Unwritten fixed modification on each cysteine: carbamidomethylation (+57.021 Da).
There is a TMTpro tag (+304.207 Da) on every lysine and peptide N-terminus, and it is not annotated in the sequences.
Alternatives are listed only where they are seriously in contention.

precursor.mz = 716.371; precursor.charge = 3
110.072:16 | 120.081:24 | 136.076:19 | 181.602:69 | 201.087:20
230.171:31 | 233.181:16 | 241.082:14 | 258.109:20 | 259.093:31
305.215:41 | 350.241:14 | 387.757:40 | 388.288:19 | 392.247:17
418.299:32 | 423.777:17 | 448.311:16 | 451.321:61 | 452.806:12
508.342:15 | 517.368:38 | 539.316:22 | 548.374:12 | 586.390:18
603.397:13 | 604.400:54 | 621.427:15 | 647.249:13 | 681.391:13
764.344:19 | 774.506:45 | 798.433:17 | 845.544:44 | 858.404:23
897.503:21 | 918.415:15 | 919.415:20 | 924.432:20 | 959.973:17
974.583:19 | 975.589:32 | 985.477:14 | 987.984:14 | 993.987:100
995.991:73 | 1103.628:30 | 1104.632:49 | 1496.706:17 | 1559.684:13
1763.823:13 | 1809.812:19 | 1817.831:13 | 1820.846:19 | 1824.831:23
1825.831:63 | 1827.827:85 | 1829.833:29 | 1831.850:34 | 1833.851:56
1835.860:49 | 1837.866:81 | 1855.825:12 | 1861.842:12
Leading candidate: SFLTAEDCFELGK with a sodium ion in place of a proton (+21.982 Da); the site is not settled
Reliability: uncertain
Observed mass: 2146.091 Da
Identified fragments: 120.081 imm F; 305.215 intact tag; 392.247 b1; 451.321 y1; 508.342 y2; 539.316 b2; 604.400 y3-NH3; 621.427 y3

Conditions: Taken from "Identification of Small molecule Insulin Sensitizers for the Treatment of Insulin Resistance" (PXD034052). The sample analysed here came from Mus musculus. Recorded for this sample: multiplex: pooled TMTpro-16plex channels of mixed experimental conditions. enzyme=trypsin. How were the spectra acquired? On Orbitrap Eclipse, using HCD.